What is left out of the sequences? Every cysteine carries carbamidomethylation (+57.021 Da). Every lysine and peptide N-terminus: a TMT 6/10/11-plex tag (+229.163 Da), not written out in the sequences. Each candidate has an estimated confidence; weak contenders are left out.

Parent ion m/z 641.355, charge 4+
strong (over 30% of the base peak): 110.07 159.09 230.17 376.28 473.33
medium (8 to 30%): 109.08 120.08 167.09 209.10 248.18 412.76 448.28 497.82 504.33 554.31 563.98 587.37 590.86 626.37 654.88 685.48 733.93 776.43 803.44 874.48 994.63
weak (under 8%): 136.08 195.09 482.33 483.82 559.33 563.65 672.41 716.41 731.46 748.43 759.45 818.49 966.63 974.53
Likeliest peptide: RIPVQ(deam)AVWAGWGHASENPK, probability 95%
Monoisotopic mass: 2561.3909 Da
Explained intensity: 79%
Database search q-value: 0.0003
Observed mass: 2561.391 Da
Order taken from the database: R1-Q5, W11-G12
Assigned peaks: 110.07 = H immonium, 159.09 = W immonium, 167.09 = internal GH-CO, 195.09 = internal GH, 209.10 = internal HA, 230.17 = cleaved tag, 376.28 = y1, 412.76 = b5++, 448.28 = b6++, 473.33 = y2, 482.33 = b2-NH3, 497.82 = b7++, 563.65 = b13+++, 563.98 = b13+++ isotope, 587.37 = y3, 590.86 = b8++, 626.37 = b9++, 654.88 = b10++, 716.41 = y4, 776.43 = b12++, 803.44 = y5, 874.48 = y6, 966.63 = a7, 994.63 = b7

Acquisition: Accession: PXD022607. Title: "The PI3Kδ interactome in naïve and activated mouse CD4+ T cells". The sample is from Mus musculus. Affinity purification of biotin-tagged PI3K p110δ from primary mouse CD4+ T cells, compared with control purifications from BirA-only mice, identifies the p110δ interactome. Purifications from unstimulated and TCR-stimulated cells were compared, and the interactome of naïve CD4+ T cells was compared with that of IL-2-expanded T cell blasts. Three independent experiments were TMT10plex-labelled and pooled. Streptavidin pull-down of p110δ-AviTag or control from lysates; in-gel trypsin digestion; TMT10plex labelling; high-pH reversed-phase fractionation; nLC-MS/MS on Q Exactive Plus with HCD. Sample conditions: material: CD4+ T cell blasts; extract: streptavidin affinity purification; mixed: p110δ-AviTag vs control pull-down, unstimulated vs TCR-stimulated. Protease: trypsin. Peptides were fragmented with HCD and the spectra were recorded on Q Exactive Plus.